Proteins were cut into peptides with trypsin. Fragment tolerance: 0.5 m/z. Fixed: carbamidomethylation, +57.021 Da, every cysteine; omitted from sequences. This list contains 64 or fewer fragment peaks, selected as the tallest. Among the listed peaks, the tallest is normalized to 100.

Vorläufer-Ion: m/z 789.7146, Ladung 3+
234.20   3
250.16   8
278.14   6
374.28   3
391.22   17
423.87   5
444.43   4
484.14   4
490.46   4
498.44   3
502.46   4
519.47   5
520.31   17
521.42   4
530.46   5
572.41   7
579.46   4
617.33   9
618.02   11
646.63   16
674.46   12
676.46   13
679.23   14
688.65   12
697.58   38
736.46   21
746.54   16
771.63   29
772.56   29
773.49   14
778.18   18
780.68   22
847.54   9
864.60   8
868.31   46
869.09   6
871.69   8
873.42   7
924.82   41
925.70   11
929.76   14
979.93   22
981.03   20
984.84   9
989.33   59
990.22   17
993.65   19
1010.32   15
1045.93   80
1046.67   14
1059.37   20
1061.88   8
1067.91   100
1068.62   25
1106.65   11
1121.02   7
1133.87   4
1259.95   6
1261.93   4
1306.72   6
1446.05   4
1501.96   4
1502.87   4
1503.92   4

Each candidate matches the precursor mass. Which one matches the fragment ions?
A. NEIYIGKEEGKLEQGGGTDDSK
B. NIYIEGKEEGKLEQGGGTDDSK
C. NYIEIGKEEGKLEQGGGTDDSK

Option C.

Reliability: 99%
Annotated peaks: {"y2": 234.20, "y7": 679.23, "y8": 736.46, "y10": 993.65, "y11": 1106.65, "y12(2+)": 618.02, "y13(2+)": 646.63, "y17(2+)": 868.31, "y18(2+)": 924.82, "y19(2+)": 989.33, "y20(2+)": 1045.93, "y20(3+)": 697.58, "b2": 278.14, "b3": 391.22, "b4": 520.31, "b11": 1261.93, "b16(2+)": 873.42, "b19(2+)": 1010.32, "b20(2+)": 1067.91, "y9-NH3": 847.54, "b3-NH3": 374.28, "a2": 250.16, "y9 or b16-H2O(2+)": 864.60, "b4 iso1": 521.42}